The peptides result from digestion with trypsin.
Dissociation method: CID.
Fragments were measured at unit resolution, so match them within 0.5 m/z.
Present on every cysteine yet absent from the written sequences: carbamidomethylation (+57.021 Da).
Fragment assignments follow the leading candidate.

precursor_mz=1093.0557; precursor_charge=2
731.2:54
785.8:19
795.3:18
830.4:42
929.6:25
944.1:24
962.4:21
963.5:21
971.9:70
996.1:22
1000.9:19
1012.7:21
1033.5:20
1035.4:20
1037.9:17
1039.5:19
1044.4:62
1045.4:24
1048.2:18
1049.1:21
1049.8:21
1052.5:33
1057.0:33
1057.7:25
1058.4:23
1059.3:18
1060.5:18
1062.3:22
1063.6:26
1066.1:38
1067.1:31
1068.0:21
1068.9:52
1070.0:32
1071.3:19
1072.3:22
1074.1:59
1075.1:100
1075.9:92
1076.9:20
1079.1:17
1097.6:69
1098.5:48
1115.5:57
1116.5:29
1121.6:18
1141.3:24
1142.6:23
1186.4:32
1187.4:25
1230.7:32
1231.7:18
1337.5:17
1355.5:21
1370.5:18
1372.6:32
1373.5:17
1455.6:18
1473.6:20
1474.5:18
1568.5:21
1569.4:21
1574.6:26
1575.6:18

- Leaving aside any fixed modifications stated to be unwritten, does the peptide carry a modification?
  No, there is none to report.

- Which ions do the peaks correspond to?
  731.2 is y(6); 830.4 is y(7); 1044.4 is y(9); 1115.5 is y(10); 1186.4 is y(11); 1372.6 is y(13); 1473.6 is y(14); 1574.6 is y(15); 1141.3 is b(13); 1455.6 is y(14)-H2O; 795.3 is b(9)-H2O; 1052.5 is b(12)-H2O; 1337.5 is b(15)-H2O; 929.6 is y(18)++ or y(8); 1355.5 is b(15) or y(13)-NH3; 1045.4 is y(9) 13C; 1116.5 is y(10) 13C; 1187.4 is y(11) 13C; 1373.5 is y(13) 13C; 1474.5 is y(14) 13C; 1575.6 is y(15) 13C

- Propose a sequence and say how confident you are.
  GQAAVALTTGEAADVVNEELAR
Posterior probability: 99%
Alternatives: none found

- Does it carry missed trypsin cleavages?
  None present.

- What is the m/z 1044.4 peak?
  The peak at m/z 1044.4 is the ion y(9), which here means the last 9 residues (DVVNEELAR), charge 1+.

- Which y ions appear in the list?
  y6, y7, y9, y10, y11, y13, y14 and y15.

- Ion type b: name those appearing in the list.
  b13.